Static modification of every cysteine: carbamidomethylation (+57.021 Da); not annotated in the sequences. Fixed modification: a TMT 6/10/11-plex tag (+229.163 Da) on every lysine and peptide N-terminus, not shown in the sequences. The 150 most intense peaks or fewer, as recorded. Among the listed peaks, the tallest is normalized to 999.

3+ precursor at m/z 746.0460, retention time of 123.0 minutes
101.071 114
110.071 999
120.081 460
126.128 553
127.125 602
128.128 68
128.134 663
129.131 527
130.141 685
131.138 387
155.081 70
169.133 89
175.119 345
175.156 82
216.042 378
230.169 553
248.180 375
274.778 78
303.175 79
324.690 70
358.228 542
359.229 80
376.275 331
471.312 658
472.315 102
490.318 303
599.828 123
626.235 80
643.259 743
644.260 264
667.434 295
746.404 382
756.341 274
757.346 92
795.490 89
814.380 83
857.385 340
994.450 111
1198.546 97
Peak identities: 175.12: y1, 303.18: y2, 643.26: y4, 756.34: y5, 857.39: y6, 994.45: y7, 1198.55: y9, 358.23: b1, 471.31: b2, 667.43: b4, 795.49: b5, 626.24: y4-NH3, 101.07: imm Q, 110.07: imm H, 120.08: imm F, 216.04: imm Y(ph), 230.17: tag ion, 126.13: tag reporter, 127.13: tag reporter, 128.13: tag reporter, 128.13: tag reporter, 129.13: tag reporter, 130.14: tag reporter, 131.14: tag reporter, 359.23: b1 13C, 472.32: b2 13C, 644.26: y4 13C, 757.35: y5 13C
Putative peptide: QLPVQQDGFHTLPY[Phospho]QR [99%]
Calculated monoisotopic mass: 2235.1041 Da; Bond coverage: 11 of 15; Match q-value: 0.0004; Observed mass: 2235.116 Da; Residues the ladder does not order: P3-V4, Q6-D7, G8-F9, P13-Y14

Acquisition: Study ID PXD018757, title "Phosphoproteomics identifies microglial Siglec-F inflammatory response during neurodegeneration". Sample from Mus musculus. Phosphoproteomics of mouse models of neurodegeneration (CK-p25, 5XFAD, Tau P301S) in hippocampus and cortex, compared with wild-type or control mice. TMT-multiplexed peptides were enriched for phosphotyrosine, MAPK/CDK substrate motifs or global phosphopeptides. Enzyme: trypsin. Peptides were fragmented with HCD.